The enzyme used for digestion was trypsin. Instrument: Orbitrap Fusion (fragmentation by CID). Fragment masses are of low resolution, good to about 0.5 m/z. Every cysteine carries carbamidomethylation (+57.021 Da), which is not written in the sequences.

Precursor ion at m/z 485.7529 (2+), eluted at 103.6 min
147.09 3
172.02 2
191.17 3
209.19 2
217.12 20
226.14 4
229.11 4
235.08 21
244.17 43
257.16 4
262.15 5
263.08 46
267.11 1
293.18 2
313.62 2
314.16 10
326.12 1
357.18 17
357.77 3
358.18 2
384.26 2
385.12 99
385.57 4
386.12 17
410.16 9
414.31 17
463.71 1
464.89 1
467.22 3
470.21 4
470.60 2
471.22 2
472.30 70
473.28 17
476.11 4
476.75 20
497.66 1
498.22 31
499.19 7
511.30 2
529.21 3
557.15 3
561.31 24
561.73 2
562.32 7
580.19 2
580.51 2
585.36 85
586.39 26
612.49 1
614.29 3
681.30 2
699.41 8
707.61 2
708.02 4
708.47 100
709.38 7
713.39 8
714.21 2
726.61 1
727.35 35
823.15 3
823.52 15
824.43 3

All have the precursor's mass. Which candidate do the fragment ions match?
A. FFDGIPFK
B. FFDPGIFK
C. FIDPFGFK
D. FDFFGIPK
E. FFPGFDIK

(D)
The counts of b and y ions that match are 7 for A, 5 for B, 5 for C, 12 for D and 3 for E.

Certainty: 99%
Matched peaks: {"y6": 708.47, "b2": 263.08, "y2": 244.17, "b6": 727.35, "y5": 561.31, "a2": 235.08, "precursor-H2O++": 476.75, "y4": 414.31, "y3": 357.18, "y7": 823.52, "b3": 410.16, "a6": 699.41, "y2-H2O": 226.14, "a4": 529.21, "b5": 614.29, "y1": 147.09, "b7": 824.43, "b4": 557.15}